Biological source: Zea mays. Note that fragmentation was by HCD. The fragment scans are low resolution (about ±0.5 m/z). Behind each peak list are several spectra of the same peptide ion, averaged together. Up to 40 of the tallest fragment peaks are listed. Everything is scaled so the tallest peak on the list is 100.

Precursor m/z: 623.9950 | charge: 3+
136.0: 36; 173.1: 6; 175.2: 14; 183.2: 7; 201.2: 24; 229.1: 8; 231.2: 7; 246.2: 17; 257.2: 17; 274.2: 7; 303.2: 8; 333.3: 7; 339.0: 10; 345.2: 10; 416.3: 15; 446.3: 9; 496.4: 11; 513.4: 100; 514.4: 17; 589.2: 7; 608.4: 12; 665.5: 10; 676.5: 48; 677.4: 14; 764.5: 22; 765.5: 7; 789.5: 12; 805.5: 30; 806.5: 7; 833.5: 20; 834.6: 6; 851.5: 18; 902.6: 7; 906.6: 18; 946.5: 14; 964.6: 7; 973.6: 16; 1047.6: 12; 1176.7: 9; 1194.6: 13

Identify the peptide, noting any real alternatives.
DLELHGVSLTEYPLQR (0.99)

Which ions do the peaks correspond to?
immonium Y at 136.0, y_1 at 175.2, a_2 at 201.2, b_2 at 229.1, y_4++ at 257.2, y_2 at 303.2, b_6++ at 333.3, y_5++ at 339.0, y_3 at 416.3, y_4-NH3 at 496.4, y_4 at 513.4, y_4 M+1 at 514.4, b_5 at 608.4, b_6 at 665.5, y_5 at 676.5, y_5 M+1 at 677.4, b_7 at 764.5, b_7 M+1 at 765.5, y_6 at 805.5, y_6 M+1 at 806.5, b_8-H2O at 833.5, b_8-H2O M+1 at 834.6, b_8 at 851.5, y_7 at 906.6, b_9-H2O at 946.5, b_9 at 964.6, b_10-H2O at 1047.6, b_11-H2O at 1176.7, b_11 at 1194.6